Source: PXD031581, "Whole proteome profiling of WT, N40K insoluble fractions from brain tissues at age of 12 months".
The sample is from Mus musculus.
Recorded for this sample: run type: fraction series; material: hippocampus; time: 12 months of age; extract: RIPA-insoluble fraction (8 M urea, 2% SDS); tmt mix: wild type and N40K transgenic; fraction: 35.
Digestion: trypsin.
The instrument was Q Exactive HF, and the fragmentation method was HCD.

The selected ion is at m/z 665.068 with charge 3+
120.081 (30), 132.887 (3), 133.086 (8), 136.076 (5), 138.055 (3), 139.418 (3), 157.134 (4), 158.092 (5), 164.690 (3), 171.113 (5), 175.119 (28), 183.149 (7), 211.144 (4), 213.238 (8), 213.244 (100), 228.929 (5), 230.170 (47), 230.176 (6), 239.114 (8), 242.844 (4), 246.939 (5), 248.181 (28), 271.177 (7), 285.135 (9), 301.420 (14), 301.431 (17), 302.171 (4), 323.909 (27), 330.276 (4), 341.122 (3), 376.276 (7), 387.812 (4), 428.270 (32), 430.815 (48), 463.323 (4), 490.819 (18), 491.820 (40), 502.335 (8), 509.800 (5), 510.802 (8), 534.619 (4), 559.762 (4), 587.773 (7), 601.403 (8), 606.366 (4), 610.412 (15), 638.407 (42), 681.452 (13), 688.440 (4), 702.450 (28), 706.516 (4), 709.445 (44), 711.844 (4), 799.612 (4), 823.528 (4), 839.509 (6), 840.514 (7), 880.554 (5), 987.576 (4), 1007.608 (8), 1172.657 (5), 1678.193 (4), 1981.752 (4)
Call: [TMT6plex]-PTPLALGQFHTVTLLR
Confidence: 99%
Mods: a TMT 6/10/11-plex tag on the N-terminus; Chemical formula: C90[13C]4H154N23[15N]O23; Monoisotopic mass: 1992.1723 Da; Matched intensity: 40%; Bond coverage: 9 of 15; Protein match: Basement membrane-specific heparan sulfate proteoglycan core protein (Hspg2, Q05793); Neutral mass: 1992.182 Da
Explained peaks: {"120.081": "imm. F", "158.092": "y1-NH3", "175.119": "y1", "230.170": "cleaved tag", "271.177": "y2-NH3", "302.171": "TVT internal", "428.270": "b2", "502.335": "y4", "601.403": "y5", "610.412": "a4", "638.407": "b4", "681.452": "a5", "702.450": "y6", "709.445": "b5", "839.509": "y7", "1007.608": "b8"}